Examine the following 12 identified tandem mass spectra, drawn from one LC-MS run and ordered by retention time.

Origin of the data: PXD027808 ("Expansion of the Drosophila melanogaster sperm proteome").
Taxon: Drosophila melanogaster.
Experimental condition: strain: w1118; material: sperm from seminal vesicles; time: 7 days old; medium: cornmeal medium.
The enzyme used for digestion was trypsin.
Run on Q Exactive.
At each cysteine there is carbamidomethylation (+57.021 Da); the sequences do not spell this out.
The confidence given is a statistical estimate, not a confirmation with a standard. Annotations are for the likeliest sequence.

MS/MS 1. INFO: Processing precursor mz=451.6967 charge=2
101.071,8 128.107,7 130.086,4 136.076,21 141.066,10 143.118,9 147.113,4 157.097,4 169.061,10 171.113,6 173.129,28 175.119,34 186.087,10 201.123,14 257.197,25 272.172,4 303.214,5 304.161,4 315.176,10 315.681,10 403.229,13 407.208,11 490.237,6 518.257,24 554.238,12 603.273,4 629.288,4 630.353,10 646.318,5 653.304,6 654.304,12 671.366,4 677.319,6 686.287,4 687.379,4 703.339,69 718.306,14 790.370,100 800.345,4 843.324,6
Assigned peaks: y1 = 175.12 | imm Y = 136.08 | y4 = 554.24 | y3 = 407.21 | b2 = 186.09 | b2-NH3 = 169.06 | y5-CH4SO = 653.30
Suggested sequence: ANYM[Oxidation]TMR
Estimated probability: 0.95
Next best: none found
Molecular formula: C36H59N11O12S2
Explained intensity: 19%
Bonds covered: 4 of 6
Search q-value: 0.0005
Protein's organism: Drosophila melanogaster

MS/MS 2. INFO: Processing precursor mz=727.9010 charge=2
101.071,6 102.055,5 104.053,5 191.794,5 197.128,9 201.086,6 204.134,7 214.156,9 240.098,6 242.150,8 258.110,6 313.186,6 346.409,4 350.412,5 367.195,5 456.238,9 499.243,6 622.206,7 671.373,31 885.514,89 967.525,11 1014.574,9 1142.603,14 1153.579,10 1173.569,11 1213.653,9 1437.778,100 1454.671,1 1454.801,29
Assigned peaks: y8 = 885.51 | p = 1454.80 | y10 = 1142.60 | a2 = 214.16 | y11 = 1213.65 | b2 = 242.15 | b3 = 313.19 | a1 = 101.07 | imm E = 102.06
Suggested sequence: QLAEQPTLRPSSK
Estimated probability: 0.90
Next best: none found
Molecular formula: C62H107N19O21
Explained intensity: 41%
Bonds covered: 3 of 12
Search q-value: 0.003
Protein's organism: Drosophila melanogaster

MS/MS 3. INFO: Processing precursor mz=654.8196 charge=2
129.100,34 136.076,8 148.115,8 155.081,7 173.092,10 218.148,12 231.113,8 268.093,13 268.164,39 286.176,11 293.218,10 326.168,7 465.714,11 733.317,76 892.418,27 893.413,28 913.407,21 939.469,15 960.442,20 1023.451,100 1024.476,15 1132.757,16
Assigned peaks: y9 = 1023.45 | b3-H2O = 268.16 | y1-H2O = 129.10 | y8 = 892.42 | y2 = 218.15 | b3 = 286.18 | b2 = 173.09 | b2-H2O = 155.08
Suggested sequence: ATIMENM[Oxidation]ANVAK
Estimated probability: 0.90
Next best: none found
Molecular formula: C53H93N15O19S2
Explained intensity: 48%
Bonds covered: 4 of 11
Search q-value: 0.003
Protein's organism: Drosophila melanogaster

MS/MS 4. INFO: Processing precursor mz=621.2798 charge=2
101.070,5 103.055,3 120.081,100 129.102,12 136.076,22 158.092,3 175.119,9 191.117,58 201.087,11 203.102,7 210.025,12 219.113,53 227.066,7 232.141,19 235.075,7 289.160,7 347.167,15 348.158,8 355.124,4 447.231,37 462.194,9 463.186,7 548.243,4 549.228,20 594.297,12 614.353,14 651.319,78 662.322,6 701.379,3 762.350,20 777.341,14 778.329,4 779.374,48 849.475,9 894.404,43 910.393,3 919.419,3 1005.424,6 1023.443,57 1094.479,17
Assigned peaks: imm F = 120.08 | y6 = 651.32 | a2 = 191.12 | y9 = 1023.44 | b2 = 219.11 | y7 = 779.37 | y8 = 894.40 | y4 = 447.23 | y7-NH3 = 762.35 | y10 = 1094.48 | y5 = 594.30 | int AE = 201.09 | y1 = 175.12 | b3 = 348.16 | b4 = 463.19 | y2 = 289.16 | y9-H2O = 1005.42 | imm Q = 101.07 | y1-NH3 = 158.09
Suggested sequence: FAEDQGFGTNR
Estimated probability: 0.99
Next best: none found
Molecular formula: C53H76N16O19
Explained intensity: 74%
Bonds covered: 9 of 10
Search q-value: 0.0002
Protein's organism: Drosophila melanogaster

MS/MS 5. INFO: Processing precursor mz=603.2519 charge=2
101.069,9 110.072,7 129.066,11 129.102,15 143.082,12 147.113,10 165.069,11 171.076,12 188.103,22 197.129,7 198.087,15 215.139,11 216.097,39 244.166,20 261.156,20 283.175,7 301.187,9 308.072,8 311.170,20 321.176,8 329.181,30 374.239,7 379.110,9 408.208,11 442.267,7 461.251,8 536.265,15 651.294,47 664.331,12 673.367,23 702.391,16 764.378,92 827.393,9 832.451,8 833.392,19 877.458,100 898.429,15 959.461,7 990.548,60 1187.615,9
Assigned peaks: y2 = 244.17 | y8 = 898.43 | y1-H2O = 129.10 | y6 = 664.33 | y1 = 147.11 | y7 = 827.39 | b3 = 379.11 | b2 = 308.07
Suggested sequence: M[Oxidation]CAYSFGEPK
Estimated probability: 0.85
Next best: none found
Molecular formula: C52H76N12O17S2
Explained intensity: 13%
Bonds covered: 5 of 9
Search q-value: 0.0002
Likely co-fragmented peptide: NTLLLDQSSSK (2+), giving b2 = 216.10 | y3 = 321.18 | b3 = 329.18 | y4 = 408.21 | b4 = 442.27 | y5 = 536.27 | y6 = 651.29 | y7 = 764.38 | y8 = 877.46 | y9 = 990.55

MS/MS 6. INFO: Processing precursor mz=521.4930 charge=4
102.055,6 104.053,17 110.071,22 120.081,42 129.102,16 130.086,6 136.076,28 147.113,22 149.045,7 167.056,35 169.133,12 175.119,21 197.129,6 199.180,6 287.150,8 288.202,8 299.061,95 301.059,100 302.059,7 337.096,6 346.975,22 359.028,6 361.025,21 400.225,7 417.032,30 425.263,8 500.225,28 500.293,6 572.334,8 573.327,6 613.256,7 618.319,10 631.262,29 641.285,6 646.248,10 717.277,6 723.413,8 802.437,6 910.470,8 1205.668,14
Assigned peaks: imm F = 120.08 | b6 = 631.26 | b5 = 500.23 | imm Y = 136.08 | imm H = 110.07 | y1 = 175.12 | imm M = 104.05 | y3 = 425.26 | y2 = 288.20 | y4 = 572.33 | b6-H2O = 613.26
Suggested sequence: HSFGAMINNSDSSYFHLR
Estimated probability: 0.90
Next best: none found
Molecular formula: C91H131N27O28S
Explained intensity: 30%
Bonds covered: 6 of 17
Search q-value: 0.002

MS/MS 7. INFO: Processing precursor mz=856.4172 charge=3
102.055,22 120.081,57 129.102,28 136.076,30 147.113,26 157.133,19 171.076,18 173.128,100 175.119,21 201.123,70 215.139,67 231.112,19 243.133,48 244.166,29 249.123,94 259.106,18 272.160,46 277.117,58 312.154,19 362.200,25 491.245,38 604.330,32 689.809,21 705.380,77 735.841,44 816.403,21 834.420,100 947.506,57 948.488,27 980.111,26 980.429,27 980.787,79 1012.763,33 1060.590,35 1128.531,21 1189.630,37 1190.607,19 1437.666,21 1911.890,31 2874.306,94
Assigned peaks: y7 = 834.42 | y6 = 705.38 | a2 = 215.14 | y8 = 947.51 | b2 = 243.13 | y4 = 491.25 | y10 = 1189.63 | y9 = 1060.59 | y5 = 604.33 | y1-H2O = 129.10 | y1 = 147.11 | y3 = 362.20 | a1 = 102.06 | y7-H2O = 816.40 | b3-H2O = 312.15
Suggested sequence: ELSTSTGNM[Oxidation]LDNVELIETLENTK
Estimated probability: 0.90
Next best: none found
Molecular formula: C106H179N27O44S
Explained intensity: 38%
Bonds covered: 10 of 22
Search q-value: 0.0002

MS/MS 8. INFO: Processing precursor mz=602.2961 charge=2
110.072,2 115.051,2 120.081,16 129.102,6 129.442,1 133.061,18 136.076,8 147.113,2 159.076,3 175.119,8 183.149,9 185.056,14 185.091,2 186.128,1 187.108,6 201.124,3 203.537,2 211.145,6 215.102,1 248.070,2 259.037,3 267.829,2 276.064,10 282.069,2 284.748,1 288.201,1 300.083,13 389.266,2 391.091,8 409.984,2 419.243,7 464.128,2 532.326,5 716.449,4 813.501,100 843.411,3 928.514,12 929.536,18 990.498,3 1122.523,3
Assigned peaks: y7 = 813.50 | b2 = 276.06 | int PL-CO = 183.15 | y1 = 175.12 | b3 = 391.09 | y3 = 419.24 | int PL = 211.15 | y4 = 532.33 | y6 = 716.45 | a2 = 248.07 | y2 = 288.20
Suggested sequence: DCDPLAIMLR
Estimated probability: 0.99
Next best: none found
Molecular formula: C50H86N14O16S2
Explained intensity: 51%
Bonds covered: 7 of 9
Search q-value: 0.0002
Protein's organism: Drosophila melanogaster

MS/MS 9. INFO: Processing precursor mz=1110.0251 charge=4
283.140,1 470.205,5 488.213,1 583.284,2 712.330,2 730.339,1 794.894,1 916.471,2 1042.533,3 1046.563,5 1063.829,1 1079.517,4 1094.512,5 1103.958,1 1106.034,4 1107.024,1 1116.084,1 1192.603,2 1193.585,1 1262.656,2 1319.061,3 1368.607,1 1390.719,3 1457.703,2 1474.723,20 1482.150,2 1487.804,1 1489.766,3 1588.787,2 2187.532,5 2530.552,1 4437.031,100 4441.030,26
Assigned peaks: p = 4437.03 | y12 = 1474.72 | b5-H2O = 470.21 | y8 = 1079.52 | y18++ = 1042.53 | b23++ = 1319.06 | y9 = 1192.60 | y7 = 916.47 | y12-NH3 = 1457.70 | y13 = 1588.79 | b7-H2O = 712.33 | b6-H2O = 583.28 | b26++ = 1482.15 | b5 = 488.21 | b24++ = 1368.61 | b7 = 730.34 | int PGQ = 283.14 | y19++ = 1116.08 | b19++ = 1103.96 | y13++ = 794.89
Suggested sequence: [Gln->pyro-Glu]-QGAFTLETQKYPDAM[Oxidation]NHCDFPSVVLNPGQLYDHQVVYR
Estimated probability: 0.90
Next best: none found
Molecular formula: C198H290N52O61S2
Explained intensity: 73%
Bonds covered: 11 of 37
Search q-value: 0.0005
Protein's organism: Drosophila melanogaster

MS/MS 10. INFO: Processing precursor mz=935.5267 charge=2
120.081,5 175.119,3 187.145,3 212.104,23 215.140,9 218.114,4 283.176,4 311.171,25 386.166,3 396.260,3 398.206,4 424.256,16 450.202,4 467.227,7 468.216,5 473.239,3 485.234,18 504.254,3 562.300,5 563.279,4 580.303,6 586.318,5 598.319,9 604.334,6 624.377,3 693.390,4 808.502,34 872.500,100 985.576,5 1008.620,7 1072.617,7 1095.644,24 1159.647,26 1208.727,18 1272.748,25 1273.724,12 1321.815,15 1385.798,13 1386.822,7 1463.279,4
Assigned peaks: y8 = 872.50 | y8-CH4SO = 808.50 | y11 = 1159.65 | int PNV = 311.17 | y11-CH4SO = 1095.64 | int PN = 212.10 | b5 = 485.23 | y12-CH4SO = 1208.73 | int PNVI = 424.26 | y13-CH4SO = 1321.82 | b6 = 598.32 | y10 = 1072.62 | b5-H2O = 467.23 | y10-CH4SO = 1008.62 | b6-H2O = 580.30 | y9 = 985.58 | b7-H2O = 693.39 | int SPNV = 398.21 | y1 = 175.12 | b4 = 386.17
Suggested sequence: SSPNVIISSLPGLM[Oxidation]VAIR
Estimated probability: 0.90
Next best: none found
Molecular formula: C82H144N22O25S
Explained intensity: 73%
Bonds covered: 8 of 17
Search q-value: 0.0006
Protein's organism: Drosophila melanogaster

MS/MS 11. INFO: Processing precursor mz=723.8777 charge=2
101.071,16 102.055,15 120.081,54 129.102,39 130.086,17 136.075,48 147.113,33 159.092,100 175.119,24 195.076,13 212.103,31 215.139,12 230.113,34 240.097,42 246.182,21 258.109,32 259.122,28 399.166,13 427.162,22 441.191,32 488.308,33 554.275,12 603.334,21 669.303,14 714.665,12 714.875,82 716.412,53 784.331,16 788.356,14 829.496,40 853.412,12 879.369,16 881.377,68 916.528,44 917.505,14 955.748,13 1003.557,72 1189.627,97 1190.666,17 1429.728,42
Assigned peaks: imm W = 159.09 | y10 = 1189.63 | p-H2O++ = 714.88 | y9 = 1003.56 | y6 = 716.41 | y8 = 916.53 | b2-H2O = 240.10 | y7 = 829.50 | y1-H2O = 129.10 | a2 = 230.11 | y1 = 147.11 | y4 = 488.31 | b2 = 258.11 | b3-NH3 = 427.16 | y2 = 246.18 | y5 = 603.33 | y1-NH3 = 130.09 | a1 = 101.07 | imm E = 102.06
Suggested sequence: QEWSSLLDELVK
Estimated probability: 0.99
Next best: none found
Molecular formula: C65H103N15O22
Explained intensity: 62%
Bonds covered: 9 of 11
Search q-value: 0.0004

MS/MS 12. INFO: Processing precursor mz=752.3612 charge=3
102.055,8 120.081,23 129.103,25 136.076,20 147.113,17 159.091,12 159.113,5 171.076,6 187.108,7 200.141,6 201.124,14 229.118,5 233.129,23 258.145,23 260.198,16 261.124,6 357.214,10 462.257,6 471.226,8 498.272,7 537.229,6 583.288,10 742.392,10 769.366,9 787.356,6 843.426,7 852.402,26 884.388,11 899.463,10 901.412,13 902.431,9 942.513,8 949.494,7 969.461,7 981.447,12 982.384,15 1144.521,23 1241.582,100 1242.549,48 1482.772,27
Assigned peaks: y10 = 1241.58 | y7 = 852.40 | y1-H2O = 129.10 | imm F = 120.08 | int PY-CO = 233.13 | y9 = 1144.52 | imm Y = 136.08 | y1 = 147.11 | y2 = 260.20 | int DL-CO = 201.12 | b8 = 901.41 | y8 = 981.45 | imm W = 159.09 | b8-NH3 = 884.39 | y3-H2O = 357.21 | b6-H2O = 583.29 | b7-H2O = 769.37 | a1 = 102.06 | y4 = 462.26 | int PY = 261.12 | int DL = 229.12
Suggested sequence: EFGPLGWNIPYEFNESDLK
Estimated probability: 0.90
Next best: none found
Molecular formula: C106H147N23O32
Explained intensity: 64%
Bonds covered: 8 of 18
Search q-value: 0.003
Protein's organism: Drosophila melanogaster